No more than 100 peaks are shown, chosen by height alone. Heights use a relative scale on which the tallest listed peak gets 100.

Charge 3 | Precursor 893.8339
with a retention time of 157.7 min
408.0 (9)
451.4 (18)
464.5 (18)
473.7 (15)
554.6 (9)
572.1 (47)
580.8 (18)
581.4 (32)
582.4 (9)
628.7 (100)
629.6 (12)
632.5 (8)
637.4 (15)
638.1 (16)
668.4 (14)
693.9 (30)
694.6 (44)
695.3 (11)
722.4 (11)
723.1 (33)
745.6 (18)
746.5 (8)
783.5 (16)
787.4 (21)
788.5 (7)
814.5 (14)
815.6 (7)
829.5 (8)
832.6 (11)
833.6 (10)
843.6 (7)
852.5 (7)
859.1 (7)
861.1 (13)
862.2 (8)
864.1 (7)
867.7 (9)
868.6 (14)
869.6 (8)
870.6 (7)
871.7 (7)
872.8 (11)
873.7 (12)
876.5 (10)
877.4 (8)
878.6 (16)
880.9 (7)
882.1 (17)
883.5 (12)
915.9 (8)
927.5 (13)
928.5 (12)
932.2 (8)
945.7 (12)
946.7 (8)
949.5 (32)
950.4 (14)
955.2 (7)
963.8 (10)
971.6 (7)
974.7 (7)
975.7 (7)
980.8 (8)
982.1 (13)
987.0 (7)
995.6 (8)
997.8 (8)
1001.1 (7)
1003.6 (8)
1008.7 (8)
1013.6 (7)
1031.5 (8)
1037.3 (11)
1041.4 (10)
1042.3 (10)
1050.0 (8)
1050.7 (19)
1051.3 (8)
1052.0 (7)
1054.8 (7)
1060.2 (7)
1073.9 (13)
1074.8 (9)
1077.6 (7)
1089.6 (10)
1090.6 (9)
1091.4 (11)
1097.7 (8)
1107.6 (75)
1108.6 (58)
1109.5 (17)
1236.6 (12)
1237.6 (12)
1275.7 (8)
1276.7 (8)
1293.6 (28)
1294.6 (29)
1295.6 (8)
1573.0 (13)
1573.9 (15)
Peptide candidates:
* (tmtpro)-TILLSIQSLLGEPNIDSPLNTH [0.99]
Chemical formula: C113[13C]7H200N28[15N]2O38 | Calculated monoisotopic mass: 2678.4815 Da | Error: -0.6 ppm | Explained intensity: 35% | Backbone bonds with an ion: 11 of 21 | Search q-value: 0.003 | Protein's organism: Homo sapiens | Neutral mass: 2678.480 Da | Stretches of unproven order: T1-L3, S8-L10, P13-I15, P18-H22
Fragment matches: 554.6 = y_10^2+; 581.4 = y_5; 582.4 = y_5 isotope; 632.5 = b_3; 668.4 = y_6; 722.4 = b_11^2+; 745.6 = b_4; 746.5 = b_4 isotope; 783.5 = y_7; 787.4 = b_12^2+; 814.5 = b_5-18; 815.6 = b_5-18 isotope; 832.6 = b_5; 859.1 = y_16-18^2+; 878.6 = y_8-18; 945.7 = b_6; 946.7 = b_6 isotope; 949.5 = b_15^2+; 997.8 = b_16-18^2+; 1041.4 = b_17-18^2+; 1073.9 = b_7; 1074.8 = b_7 isotope; 1089.6 = y_10-18 or b_18-18^2+; 1107.6 = y_10; 1108.6 = y_10 isotope; 1236.6 = y_11; 1293.6 = y_12; 1573.0 = b_12; 1573.9 = b_12 isotope

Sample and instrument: Species: Homo sapiens. Sample conditions: strain: HEK293T; material: cultured cells; extract: AHA-labelled newly synthesized proteins, streptavidin enrichment. Proteins were proteolysed with trypsin. Instrument = Orbitrap Fusion Lumos; fragmentation = CID. Fragment masses are of low resolution, good to about 0.5 m/z.